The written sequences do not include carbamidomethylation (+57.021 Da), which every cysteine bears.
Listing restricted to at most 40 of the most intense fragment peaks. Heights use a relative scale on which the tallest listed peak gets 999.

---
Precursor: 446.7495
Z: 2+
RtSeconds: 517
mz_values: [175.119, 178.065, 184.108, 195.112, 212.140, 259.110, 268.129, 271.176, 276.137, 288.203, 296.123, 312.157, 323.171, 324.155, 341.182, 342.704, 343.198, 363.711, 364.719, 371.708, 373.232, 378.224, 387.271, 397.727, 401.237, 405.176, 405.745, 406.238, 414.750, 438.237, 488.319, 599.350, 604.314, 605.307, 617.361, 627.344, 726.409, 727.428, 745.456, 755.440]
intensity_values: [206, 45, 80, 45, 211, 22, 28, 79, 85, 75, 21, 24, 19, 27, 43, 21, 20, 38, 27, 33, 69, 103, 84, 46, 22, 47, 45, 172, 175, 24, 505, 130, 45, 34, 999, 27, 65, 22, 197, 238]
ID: M[Oxidation]KETVIR
ID confidence: confident, 99%
Modifications: oxidation on M1
Molecular formula: C37H69N11O12S
Monoisotopic mass: 891.4848 Da
Precursor error: -0.4 ppm
Intensity explained: 71%
Bonds covered: 6 of 6
Neutral mass: 891.484 Da
Interpreted peaks: 175.119 = y1, 288.203 = y2, 387.271 = y3, 488.319 = y4, 617.361 = y5, 745.456 = y6, 373.232 = y6^2, 276.137 = b2, 405.176 = b3, 271.176 = y2-NH3, 599.350 = y5-H2O, 364.719 = y6-NH3^2, 212.140 = b2-CH4SO, 259.110 = b2-NH3, 341.182 = b3-CH4SO, 414.750 = precursor-CH4SO^2, 438.237 = precursor-NH3^2

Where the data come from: The sample comes from Mustela nigripes. The sample: material: semen (pooled by diet group); method: C18 nanoLC 60 min, Orbitrap Exploris 480, data-dependent acquisition. The protease here was trypsin.